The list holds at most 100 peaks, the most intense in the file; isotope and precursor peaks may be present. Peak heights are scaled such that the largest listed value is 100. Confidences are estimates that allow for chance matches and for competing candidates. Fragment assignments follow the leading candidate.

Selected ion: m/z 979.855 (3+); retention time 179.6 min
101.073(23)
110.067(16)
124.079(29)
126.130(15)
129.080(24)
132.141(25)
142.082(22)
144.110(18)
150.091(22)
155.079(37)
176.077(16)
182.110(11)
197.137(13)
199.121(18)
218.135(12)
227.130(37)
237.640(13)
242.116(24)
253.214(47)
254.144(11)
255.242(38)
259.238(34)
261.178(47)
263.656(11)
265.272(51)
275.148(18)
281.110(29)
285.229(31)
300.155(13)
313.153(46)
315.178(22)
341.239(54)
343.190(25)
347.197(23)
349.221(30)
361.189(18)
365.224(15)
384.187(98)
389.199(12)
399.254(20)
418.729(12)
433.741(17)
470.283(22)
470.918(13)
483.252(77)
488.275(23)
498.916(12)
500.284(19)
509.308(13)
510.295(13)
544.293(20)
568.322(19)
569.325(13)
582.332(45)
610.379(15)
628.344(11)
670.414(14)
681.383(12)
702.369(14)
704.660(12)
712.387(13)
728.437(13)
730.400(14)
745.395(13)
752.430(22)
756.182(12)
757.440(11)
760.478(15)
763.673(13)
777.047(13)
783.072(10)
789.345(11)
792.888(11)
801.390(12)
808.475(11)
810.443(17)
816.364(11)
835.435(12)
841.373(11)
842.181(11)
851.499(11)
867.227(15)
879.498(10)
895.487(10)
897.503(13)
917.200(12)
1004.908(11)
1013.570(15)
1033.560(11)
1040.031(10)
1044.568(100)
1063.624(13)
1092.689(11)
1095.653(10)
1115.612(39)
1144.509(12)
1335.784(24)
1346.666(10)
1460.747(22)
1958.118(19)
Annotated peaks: 126.13 = reporter; 132.14 = reporter; 242.12 = b2; 300.16 = internal VAE; 313.15 = b3; 384.19 = b4; 483.25 = b5; 488.28 = y4; 582.33 = b6; 681.38 = b7; 712.39 = y6-18; 730.40 = y6; 752.43 = b8; 835.44 = y16-17^2; 851.50 = b9; 1033.56 = b11-18; 1044.57 = y10; 1115.61 = y11; 1346.67 = y13
Call: [Acetyl]-AQAAVVVAVAEVTQVLC[Carbamidomethyl]AAGGSLELAELR (0.99)
Modified residues: acetylation on the N-terminus and carbamidomethylation on C17; Chemical formula: C127H217N35O42S; Monoisotopic mass: 2936.5641 Da; Bond coverage: 13 of 28; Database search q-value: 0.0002; Protein: Protein mono-ADP-ribosyltransferase PARP12 (Parp12, A0A8C2LU62); Protein's organism: Cricetulus griseus; Residues the ladder does not order: A1-Q2, A10-L16, C17-A18, G20-L23, E24-L25, A26-R29

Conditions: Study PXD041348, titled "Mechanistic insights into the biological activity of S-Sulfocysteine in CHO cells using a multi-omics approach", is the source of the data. The material is from Cricetulus griseus. Protease used: trypsin. Data were collected on timsTOF Pro.